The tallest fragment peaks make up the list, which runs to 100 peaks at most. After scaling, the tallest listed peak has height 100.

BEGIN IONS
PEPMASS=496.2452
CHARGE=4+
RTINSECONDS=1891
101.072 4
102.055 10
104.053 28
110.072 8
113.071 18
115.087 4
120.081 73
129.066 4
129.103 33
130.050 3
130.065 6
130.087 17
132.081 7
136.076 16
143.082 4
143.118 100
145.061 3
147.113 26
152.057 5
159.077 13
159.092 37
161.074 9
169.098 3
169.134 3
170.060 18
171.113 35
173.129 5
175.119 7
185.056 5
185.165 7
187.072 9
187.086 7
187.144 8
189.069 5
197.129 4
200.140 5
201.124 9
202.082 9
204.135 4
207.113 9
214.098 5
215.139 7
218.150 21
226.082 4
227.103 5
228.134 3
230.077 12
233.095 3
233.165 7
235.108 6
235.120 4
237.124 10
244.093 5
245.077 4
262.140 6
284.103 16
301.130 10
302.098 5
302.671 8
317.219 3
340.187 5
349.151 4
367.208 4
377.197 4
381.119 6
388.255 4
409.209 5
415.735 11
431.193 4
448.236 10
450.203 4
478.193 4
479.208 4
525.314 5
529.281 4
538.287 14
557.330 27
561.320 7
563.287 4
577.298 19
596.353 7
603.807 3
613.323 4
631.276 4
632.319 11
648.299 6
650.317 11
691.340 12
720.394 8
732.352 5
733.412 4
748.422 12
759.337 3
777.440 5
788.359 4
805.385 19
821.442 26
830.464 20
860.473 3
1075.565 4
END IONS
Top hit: GLFSNEAGMGSTPHAHAVAK
Match confidence: confident
Not ruled out: nothing close
Formula: C85H132N26O27S | Monoisotopic mass: 1980.9476 Da | Mass error: +2.1 ppm | Cleavages seen: 15 of 19 | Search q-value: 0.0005 | Measured neutral mass: 1980.952 Da
Identified fragments:
- 101.072: internal AG-CO
- 102.055: imm E
- 104.053: imm M
- 110.072: imm H
- 120.081: imm F
- 129.066: internal AG
- 129.103: y1-H2O
- 130.087: y1-NH3
- 143.118: a2
- 145.061: internal GS
- 147.113: y1
- 161.074: internal GM-CO
- 171.113: b2
- 189.069: internal GM
- 200.140: y2-H2O
- 201.124: y2-NH3
- 202.082: internal SN
- 207.113: internal FS-CO
- 218.150: y2
- 226.082: internal NE-H2O
- 235.108: internal FS
- 235.120: internal PH
- 244.093: internal NE
- 317.219: y3
- 340.187: y10³⁺
- 349.151: internal FSN
- 367.208: y7²⁺
- 388.255: y4
- 415.735: y8²⁺
- 478.193: internal FSNE
- 525.314: y5
- 529.281: y11-H2O²⁺
- 538.287: y11²⁺
- 596.353: y6
- 603.807: y12²⁺
- 613.323: internal PHAHAV
- 631.276: b6-NH3
- 632.319: y13²⁺
- 648.299: b6
- 732.352: y15²⁺
- 733.412: y7
- 759.337: b8-NH3
- 830.464: y8
- 1075.565: y11

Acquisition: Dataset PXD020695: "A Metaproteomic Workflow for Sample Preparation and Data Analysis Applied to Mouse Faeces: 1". Experimental condition: organism: mouse gut metagenome; material: faeces. The enzyme used for digestion was trypsin. Instrument and fragmentation method: Q Exactive HF, HCD.